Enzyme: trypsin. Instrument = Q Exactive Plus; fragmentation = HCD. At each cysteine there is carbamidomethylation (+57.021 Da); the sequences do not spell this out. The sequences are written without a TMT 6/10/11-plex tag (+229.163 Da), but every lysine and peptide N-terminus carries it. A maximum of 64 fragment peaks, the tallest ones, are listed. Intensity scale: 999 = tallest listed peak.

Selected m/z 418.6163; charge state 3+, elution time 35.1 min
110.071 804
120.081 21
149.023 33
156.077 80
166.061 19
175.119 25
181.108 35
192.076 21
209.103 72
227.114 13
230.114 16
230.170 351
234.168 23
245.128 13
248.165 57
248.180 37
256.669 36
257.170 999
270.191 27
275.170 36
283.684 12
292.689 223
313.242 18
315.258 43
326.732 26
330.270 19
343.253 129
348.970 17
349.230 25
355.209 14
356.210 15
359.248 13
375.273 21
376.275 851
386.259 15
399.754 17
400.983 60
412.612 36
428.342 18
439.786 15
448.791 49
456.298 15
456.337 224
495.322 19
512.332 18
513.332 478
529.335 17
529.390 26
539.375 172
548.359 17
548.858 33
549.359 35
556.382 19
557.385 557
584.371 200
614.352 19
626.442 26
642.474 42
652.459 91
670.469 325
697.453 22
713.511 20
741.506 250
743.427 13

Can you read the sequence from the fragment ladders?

A neutral mass of 1252.827 Da follows from the precursor at m/z 418.6163 with charge 3+.

y ions, from the C-terminus, starting at water plus a proton (19.018):
y1 376.275: +357.257 = K(+229.16)
y2 513.332: +137.057 = H
y3 584.371: +71.039 = A
y4 697.453: +113.082 = L/I
Gap from the last y ion to MH+: 556.38 = a gap of unknown composition

b ladder as read from the N-terminus, with a proton (1.007) as the base:
b1 343.253: +342.246 = L/I with the terminal +229.16
b2 456.337: +113.084 = L/I
b3 557.385: +101.048 = T
b4 670.469: +113.084 = L/I
b5 741.506: +71.037 = A
Remainder from the last b ion to MH+ minus water: 494.32 = possibly H + K(+229.16)

We match the spectrum to LLTLAHK, calculated mass 1252.827 Da. These steps cannot tell L from I.

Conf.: confident
Ion assignments:
m/z 376.275: y1
m/z 513.332: y2
m/z 257.170: y2++
m/z 584.371: y3
m/z 292.689: y3++
m/z 697.453: y4
m/z 349.230: y4++
m/z 399.754: y5++
m/z 456.298: y6++
m/z 343.253: b1
m/z 456.337: b2
m/z 557.385: b3
m/z 670.469: b4
m/z 741.506: b5
m/z 439.786: b6++
m/z 359.248: y1-NH3
m/z 495.322: y2-H2O
m/z 539.375: b3-H2O
m/z 652.459: b4-H2O
m/z 315.258: a1
m/z 428.342: a2
m/z 529.390: a3
m/z 642.474: a4
m/z 713.511: a5
m/z 412.612: parent-H2O+++
m/z 181.108: internal-AH-CO
m/z 209.103: internal-AH
m/z 110.071: Imm-H
m/z 230.170: tag ion